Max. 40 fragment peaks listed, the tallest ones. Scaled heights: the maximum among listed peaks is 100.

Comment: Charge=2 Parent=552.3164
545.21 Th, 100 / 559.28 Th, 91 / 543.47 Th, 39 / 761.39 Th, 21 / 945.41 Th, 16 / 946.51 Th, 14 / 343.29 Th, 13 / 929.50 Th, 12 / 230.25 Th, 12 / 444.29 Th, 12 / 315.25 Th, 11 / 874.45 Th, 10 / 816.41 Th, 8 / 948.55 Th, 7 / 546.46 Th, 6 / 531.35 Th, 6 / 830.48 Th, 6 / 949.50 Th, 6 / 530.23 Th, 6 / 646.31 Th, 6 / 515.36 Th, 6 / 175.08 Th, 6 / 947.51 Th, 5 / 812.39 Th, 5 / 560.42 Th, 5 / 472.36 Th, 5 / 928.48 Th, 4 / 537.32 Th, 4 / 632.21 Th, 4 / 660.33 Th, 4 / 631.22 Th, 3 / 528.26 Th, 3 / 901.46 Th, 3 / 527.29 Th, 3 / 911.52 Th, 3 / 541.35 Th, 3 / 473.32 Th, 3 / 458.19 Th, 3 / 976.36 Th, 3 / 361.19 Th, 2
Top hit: [TMT6plex]-ITDSPSVR
Confidence: firm, 99%
Close rivals: none in contention
PTMs: a TMT 6/10/11-plex tag on the N-terminus; Calculated mass: 1102.6185 Da; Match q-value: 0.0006; From protein: Ankyrin-1 (Ank1, Q02357); Organism: Mus musculus; Neutral mass: 1102.618 Da
Ion assignments:
  175.08 y1
  315.25 a1
  343.29 b1
  361.19 y3
  444.29 b2
  458.19 y4
  527.29 y5-H2O
  528.26 y5-NH3
  531.35 a3
  541.35 b3-H2O
  543.47 p-H2O^2
  545.21 y5
  559.28 b3
  560.42 b3+i
  646.31 b4
  660.33 y6
  761.39 y7
  812.39 b6-H2O
  830.48 b6
  901.46 a7
  911.52 b7-H2O
  929.50 b7

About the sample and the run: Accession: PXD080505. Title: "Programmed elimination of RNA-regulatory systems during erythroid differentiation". Species in the dataset: Homo sapiens and Mus musculus. Experimental condition: material: sorted blood reticulocytes; method: TMT multiplexed, SPS-MS3 with FAIMS; fraction: BPRP fraction 12. The digesting enzyme was trypsin. Fragmentation was carried out by CID. Fragment masses are of low resolution, good to about 0.5 m/z.